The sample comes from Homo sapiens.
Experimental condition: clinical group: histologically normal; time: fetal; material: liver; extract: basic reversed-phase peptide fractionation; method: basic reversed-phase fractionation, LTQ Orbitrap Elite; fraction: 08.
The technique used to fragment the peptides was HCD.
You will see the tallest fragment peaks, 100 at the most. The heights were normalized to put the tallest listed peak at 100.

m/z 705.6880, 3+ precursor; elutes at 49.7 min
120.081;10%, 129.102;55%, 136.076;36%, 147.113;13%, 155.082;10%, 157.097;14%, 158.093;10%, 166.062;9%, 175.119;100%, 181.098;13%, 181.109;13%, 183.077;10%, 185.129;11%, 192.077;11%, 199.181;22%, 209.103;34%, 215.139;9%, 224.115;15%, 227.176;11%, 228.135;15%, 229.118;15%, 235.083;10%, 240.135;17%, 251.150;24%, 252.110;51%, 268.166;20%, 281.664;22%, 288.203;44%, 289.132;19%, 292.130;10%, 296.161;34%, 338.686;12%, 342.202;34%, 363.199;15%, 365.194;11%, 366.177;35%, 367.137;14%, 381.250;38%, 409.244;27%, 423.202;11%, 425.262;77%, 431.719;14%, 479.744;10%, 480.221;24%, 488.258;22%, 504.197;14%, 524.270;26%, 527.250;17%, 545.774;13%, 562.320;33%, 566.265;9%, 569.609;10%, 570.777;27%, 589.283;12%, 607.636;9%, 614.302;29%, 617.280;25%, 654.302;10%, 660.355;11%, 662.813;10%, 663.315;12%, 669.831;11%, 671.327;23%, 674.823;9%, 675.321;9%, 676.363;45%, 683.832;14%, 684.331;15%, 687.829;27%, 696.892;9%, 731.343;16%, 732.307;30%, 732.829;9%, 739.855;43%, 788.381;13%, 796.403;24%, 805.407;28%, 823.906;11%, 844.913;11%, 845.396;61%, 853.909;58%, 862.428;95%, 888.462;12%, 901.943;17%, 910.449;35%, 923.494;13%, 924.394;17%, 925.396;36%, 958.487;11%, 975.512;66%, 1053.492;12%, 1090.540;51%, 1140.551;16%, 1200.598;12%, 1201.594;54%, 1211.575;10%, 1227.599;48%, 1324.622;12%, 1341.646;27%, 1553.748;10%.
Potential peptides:
* (pyro)-QALIDLHNHDLGENHHLR (confidence 99%)
Modifications: cyclisation to pyroglutamate on the N-terminus; Elemental formula: C91H139N31O28; Error: +0.7 ppm; Explained intensity: 70%; Source protein: Polypyrimidine tract-binding protein 1 (PTBP1, P26599); Order not shown by the fragments: Q1-A2
Peak identities: 175.119 y1 +R | 288.203 y2 +L | 425.262 y3 +H | 562.320 y4 +H | 281.664 y4^2 | 676.363 y5 +N | 338.686 y5^2 | 805.407 y6 +E | 862.428 y7 +G | 431.719 y7^2 | 975.512 y8 +L | 488.258 y8^2 | 1090.540 y9 +D | 545.774 y9^2 | 1227.599 y10 +H | 614.302 y10^2 | 1341.646 y11 +N | 671.327 y11^2 | 739.855 y12^2 +H | 796.403 y13^2 +L | 853.909 y14^2 +D | 910.449 y15^2 +I | 183.077 b2 +(pyro)-QA | 296.161 b3 +L | 409.244 b4 +I | 524.270 b5 +D | 888.462 b8 +LHN | 1140.551 b10 +HD | 570.777 b10^2 | 1553.748 b14 | 158.093 y1-NH3 | 788.381 y6-NH3 | 845.396 y7-NH3 | 423.202 y7-NH3^2 | 958.487 y8-NH3 | 479.744 y8-NH3^2 | 1324.622 y11-NH3 | 662.813 y11-NH3^2 | 731.343 y12-NH3^2 | 844.913 y14-H2O^2 | 901.943 y15-NH3^2 | 155.082 a2 | 268.166 a3 | 381.250 a4 | 185.129 internal AL | 199.181 internal LI-CO | 224.115 internal HN-CO | 227.176 internal LI | 229.118 internal ID | 251.150 internal LH | 252.110 internal HN | 342.202 internal LID | 365.194 internal LHN | 366.177 internal DLH | 367.137 internal NHD | 480.221 internal DLHN | 504.197 internal HNHD | 663.315 y11-NH3^2 13C